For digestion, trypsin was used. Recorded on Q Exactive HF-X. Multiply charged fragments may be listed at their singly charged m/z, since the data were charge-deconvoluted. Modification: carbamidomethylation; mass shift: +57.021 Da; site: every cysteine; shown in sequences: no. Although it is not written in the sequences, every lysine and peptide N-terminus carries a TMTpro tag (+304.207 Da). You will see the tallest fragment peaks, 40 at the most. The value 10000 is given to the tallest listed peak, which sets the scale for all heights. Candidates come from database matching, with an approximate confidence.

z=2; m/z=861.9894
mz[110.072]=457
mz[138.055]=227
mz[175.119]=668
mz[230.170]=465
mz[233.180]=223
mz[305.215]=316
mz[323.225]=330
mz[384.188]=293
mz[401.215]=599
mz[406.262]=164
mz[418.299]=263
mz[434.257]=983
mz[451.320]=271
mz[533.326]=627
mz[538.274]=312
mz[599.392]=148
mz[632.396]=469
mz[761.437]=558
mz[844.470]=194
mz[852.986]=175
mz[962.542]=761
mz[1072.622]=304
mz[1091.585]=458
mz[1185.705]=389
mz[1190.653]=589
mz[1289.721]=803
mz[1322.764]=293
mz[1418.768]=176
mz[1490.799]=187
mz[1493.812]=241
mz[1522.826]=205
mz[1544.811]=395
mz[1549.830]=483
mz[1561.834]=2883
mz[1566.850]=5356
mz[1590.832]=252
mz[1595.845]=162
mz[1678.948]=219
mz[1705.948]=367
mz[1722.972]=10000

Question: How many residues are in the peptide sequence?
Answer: It contains 12 residues.

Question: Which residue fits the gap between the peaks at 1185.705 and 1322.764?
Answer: It works out to 137.059, which fits histidine (H) (residue mass 137.059).

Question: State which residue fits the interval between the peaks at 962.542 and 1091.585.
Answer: The spacing comes out at 129.043. That corresponds to glutamate (E), residue mass 129.043.

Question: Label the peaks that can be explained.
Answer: 110.072 imm(H); 175.119 y1; 305.215 intact tag; 384.188 y3-NH3; 401.215 y3; 406.262 a1; 434.257 b1; 533.326 b2; 538.274 y4; 632.396 b3; 761.437 b4; 844.470 b5-H2O; 852.986 parent-H2O^2; 962.542 y8; 1072.622 b7; 1091.585 y9; 1185.705 b8; 1190.653 y10; 1289.721 y11; 1322.764 b9; 1722.972 parent

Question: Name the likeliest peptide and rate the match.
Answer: EVVETPLLHPER (99%)

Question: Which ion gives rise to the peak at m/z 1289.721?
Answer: What appears at m/z 1289.721 is y11, namely the last 11 residues (VVETPLLHPER), charge 1+.

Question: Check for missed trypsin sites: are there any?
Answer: No, none.

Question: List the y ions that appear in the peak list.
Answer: y1, y3, y4, y8, y9, y10 and y11.